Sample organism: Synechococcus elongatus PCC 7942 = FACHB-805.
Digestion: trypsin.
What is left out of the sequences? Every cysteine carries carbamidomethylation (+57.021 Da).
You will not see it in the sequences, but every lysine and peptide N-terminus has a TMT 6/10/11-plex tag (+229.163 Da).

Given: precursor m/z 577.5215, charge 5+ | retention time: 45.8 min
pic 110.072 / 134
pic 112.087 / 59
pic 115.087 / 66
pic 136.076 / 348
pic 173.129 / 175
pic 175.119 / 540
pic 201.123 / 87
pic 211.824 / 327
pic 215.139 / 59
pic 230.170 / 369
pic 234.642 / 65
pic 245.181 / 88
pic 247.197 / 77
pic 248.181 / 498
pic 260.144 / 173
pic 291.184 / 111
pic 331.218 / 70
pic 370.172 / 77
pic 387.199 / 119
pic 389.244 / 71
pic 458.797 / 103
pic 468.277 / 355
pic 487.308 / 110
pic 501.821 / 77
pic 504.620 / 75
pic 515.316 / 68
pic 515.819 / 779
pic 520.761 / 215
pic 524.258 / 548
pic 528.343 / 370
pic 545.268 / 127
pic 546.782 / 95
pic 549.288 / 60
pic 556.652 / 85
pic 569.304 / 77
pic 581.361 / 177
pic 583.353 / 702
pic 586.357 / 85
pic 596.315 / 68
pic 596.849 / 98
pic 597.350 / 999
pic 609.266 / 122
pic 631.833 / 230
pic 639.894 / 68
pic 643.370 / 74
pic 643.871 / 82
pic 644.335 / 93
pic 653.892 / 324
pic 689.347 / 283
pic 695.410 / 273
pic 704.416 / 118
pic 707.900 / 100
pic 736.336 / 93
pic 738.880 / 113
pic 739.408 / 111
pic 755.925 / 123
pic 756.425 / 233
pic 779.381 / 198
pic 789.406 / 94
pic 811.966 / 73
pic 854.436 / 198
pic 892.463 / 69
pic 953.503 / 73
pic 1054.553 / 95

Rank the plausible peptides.
VKTEGGYITVDAVSLRPDHPDR
Confidence: 0.99

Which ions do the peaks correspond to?
  110.072 immonium H
  112.087 immonium R-NH3
  136.076 immonium Y
  173.129 TV-CO internal
  175.119 y1+
  201.123 TV internal
  215.139 IT internal
  230.170 tag ion
  370.172 y3-NH3+
  387.199 y3+
  458.797 b4++
  487.308 b5++
  515.819 b6++
  524.258 y4+
  546.782 y9++
  596.315 y10++
  597.350 b7++
  631.833 y11++
  653.892 b8++
  689.347 y12++
  695.410 b9-H2O++
  704.416 b9++
  736.336 y6+
  738.880 y13++
  789.406 y14++
Looks chimeric with: SMTTELEVTEGM(+15.99)R (3+, m/z 576.95): b3+ 549.288, y5+ 609.266, b5+ 779.381, b6+ 892.463